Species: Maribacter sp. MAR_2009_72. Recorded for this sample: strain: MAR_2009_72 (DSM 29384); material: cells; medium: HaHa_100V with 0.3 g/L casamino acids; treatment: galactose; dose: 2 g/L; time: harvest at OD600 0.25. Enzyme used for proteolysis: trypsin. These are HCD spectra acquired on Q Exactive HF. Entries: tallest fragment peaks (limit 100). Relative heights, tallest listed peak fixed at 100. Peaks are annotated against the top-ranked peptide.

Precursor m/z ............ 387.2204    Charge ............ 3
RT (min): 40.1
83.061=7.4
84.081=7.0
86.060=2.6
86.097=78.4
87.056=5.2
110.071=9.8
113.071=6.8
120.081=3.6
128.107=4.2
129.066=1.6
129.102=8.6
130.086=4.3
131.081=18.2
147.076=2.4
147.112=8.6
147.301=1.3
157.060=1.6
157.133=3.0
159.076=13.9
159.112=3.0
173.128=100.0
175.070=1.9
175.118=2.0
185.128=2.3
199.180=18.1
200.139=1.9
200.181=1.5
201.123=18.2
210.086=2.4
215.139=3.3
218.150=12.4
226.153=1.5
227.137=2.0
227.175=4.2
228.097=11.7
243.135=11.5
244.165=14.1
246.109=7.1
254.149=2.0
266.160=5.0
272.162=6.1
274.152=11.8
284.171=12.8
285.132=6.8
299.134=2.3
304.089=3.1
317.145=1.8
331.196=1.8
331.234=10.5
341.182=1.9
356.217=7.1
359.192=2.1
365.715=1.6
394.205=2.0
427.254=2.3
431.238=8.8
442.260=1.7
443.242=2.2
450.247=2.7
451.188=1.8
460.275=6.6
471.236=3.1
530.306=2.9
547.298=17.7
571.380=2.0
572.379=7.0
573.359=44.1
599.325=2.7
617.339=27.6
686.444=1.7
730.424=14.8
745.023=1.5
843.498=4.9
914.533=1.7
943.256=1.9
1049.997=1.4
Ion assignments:
147.112 → y(1)
284.171 → y(2)
431.238 → y(3)
530.306 → y(4)
617.339 → y(5)
730.424 → y(6)
365.715 → y(6) 2+
843.498 → y(7)
159.076 → b(2)
246.109 → b(3)
317.145 → b(4)
129.102 → y(1)-H2O
130.086 → y(1)-NH3
266.160 → y(2)-H2O
599.325 → y(5)-H2O
228.097 → b(3)-H2O
299.134 → b(4)-H2O
131.081 → a(2)
254.149 → internal-SAL-H2O
272.162 → internal-SAL
359.192 → internal-SSAL
471.236 → internal-SVFH
84.081 → Imm-K-NH3
86.097 → Imm-L/I
110.071 → Imm-H
120.081 → Imm-F
Putative IDs: {"ASSALISVFHK": "high"}
Formula: C53H86N14O15
Calculated monoisotopic mass: 1158.6397 Da
Precursor error: -0.3 ppm
Share of listed intensity explained: 42%
Measured neutral mass: 1158.639 Da
Order not fixed by the main ion series: A1-S2